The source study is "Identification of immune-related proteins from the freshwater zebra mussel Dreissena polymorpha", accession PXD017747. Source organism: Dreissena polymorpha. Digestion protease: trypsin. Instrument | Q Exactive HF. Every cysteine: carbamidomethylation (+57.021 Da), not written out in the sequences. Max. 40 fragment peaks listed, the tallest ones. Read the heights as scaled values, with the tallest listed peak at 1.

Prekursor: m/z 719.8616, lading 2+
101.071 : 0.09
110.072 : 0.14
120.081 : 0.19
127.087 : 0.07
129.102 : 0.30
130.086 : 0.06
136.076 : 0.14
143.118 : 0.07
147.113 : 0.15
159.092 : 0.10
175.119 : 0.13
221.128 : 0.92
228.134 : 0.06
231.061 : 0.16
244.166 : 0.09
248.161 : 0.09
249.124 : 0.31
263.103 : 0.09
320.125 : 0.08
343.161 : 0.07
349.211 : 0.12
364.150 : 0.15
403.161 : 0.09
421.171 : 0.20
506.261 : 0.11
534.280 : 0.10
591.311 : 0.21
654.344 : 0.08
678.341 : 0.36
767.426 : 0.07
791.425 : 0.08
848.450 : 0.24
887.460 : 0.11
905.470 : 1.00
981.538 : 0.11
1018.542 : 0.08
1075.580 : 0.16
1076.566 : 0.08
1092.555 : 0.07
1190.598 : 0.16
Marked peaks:
mz,ion
120.08,imm(F)
129.10,y1-H2O
130.09,y1-NH3
147.11,y1
221.13,a2
228.13,int. GIG
248.16,y2
249.12,b2
263.10,int. FD
320.13,int. FDG
343.16,int. DGIG
349.21,y3
364.15,b3
403.16,b4-H2O
421.17,b4
591.31,y7
678.34,y8
791.43,y9
848.45,y10
887.46,y11-H2O
905.47,y11
1018.54,y12
1075.58,y13
1190.60,y14
Plausible peptides:
1. TFDGIGGLSGGGATTK - high, 99%
PTMs: none
Formula: C61H99N17O23
Calculated mass: 1437.7100 Da
Matched intensity: 77%
Backbone bonds with an ion: 11 of 15
Organism: Dreissena polymorpha
Precursor neutral mass: 1437.709 Da
Order not shown by the fragments: T1-F2, G10-A13